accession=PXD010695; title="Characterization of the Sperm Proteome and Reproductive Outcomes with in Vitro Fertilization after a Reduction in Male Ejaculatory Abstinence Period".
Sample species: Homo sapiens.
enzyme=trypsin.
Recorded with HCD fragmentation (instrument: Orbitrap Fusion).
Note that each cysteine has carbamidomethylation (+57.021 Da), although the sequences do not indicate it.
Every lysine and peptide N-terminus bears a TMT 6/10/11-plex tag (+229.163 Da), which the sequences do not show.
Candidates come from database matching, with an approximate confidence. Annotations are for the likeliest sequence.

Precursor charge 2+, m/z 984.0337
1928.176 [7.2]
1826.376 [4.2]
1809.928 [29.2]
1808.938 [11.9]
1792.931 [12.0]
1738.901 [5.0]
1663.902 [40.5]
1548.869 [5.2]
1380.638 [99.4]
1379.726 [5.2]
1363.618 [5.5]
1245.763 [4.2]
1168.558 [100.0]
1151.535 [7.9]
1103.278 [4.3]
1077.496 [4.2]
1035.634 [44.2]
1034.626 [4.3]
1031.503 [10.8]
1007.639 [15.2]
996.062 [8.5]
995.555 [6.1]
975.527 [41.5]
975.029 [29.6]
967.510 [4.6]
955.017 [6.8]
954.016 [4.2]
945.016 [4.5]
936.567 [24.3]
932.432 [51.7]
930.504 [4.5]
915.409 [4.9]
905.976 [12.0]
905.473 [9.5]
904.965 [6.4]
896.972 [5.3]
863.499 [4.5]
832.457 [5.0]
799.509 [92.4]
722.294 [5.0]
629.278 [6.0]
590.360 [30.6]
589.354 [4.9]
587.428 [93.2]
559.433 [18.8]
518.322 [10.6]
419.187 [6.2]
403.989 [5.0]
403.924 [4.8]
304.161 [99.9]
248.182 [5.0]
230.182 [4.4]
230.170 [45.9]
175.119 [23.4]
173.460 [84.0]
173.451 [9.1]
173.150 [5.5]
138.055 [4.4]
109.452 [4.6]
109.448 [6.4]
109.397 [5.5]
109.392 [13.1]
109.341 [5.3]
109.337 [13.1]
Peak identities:
ion	m/z
y1	175.119
y2	304.161
y3	419.187
y6	722.294
y8	932.432
y9	1031.503
y10	1168.558
y12	1380.638
b1	587.428
b3	799.509
b4	936.567
b5	1035.634
b7	1245.763
b10	1548.869
b11	1663.902
b11^2	832.457
b12	1792.931
b12^2	896.972
y8-NH3	915.409
y10-NH3	1151.535
y12-NH3	1363.618
a1	559.433
a5	1007.639
parent-H2O^2	975.029
parent-NH3^2	975.527
internal-PISSED	629.278
tag ion	230.170
Candidates: {"KPDHVPISSEDER": "99%"}
Modifications: only the fixed ones
Elemental formula: C79[13C]8H141N21[15N]2O28
Calculated mass: 1966.0525 Da
Error: +0.2 ppm
Explained intensity: 71%
Cleavages seen: 8 of 12
Taxon: Homo sapiens
Measured neutral mass: 1966.053 Da